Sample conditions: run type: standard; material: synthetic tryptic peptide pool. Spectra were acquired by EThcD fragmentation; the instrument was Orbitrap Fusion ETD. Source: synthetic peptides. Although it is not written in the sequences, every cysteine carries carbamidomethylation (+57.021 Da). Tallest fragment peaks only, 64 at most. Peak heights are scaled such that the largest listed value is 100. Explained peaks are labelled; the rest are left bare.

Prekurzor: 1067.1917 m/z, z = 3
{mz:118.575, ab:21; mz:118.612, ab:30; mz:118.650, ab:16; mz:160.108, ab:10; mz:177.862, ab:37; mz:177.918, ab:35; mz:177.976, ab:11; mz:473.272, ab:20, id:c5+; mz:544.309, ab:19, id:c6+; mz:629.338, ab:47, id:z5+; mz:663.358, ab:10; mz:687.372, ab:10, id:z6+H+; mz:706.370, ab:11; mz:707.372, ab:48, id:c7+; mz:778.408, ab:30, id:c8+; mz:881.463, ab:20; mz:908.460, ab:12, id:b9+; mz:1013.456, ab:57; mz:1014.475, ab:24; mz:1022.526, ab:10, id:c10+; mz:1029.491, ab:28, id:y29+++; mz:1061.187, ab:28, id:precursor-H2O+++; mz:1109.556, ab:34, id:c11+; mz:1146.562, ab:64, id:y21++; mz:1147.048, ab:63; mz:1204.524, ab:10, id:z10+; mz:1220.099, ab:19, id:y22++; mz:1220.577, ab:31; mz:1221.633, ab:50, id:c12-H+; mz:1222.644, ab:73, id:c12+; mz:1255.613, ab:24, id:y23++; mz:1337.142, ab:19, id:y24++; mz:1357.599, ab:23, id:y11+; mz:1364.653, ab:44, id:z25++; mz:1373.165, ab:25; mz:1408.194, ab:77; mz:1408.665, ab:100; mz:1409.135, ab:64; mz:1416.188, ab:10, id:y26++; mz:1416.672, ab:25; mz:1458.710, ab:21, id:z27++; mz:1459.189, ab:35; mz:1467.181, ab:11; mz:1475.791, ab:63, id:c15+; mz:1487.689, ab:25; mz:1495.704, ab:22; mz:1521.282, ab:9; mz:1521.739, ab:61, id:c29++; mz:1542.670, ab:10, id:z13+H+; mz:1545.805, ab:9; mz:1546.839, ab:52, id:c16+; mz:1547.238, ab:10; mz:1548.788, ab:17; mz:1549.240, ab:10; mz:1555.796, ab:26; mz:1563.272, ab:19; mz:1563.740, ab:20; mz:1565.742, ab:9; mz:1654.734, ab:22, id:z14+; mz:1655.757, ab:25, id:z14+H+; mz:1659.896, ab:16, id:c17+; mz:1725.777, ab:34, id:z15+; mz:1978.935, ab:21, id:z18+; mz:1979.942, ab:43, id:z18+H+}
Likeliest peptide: IPGTSAYAFPSLGPVALAEHTCPCGEVLER
P(correct): 0.99
Mods: only the fixed ones
Precursor mass error: +1.7 ppm
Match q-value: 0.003
Observed mass: 3198.553 Da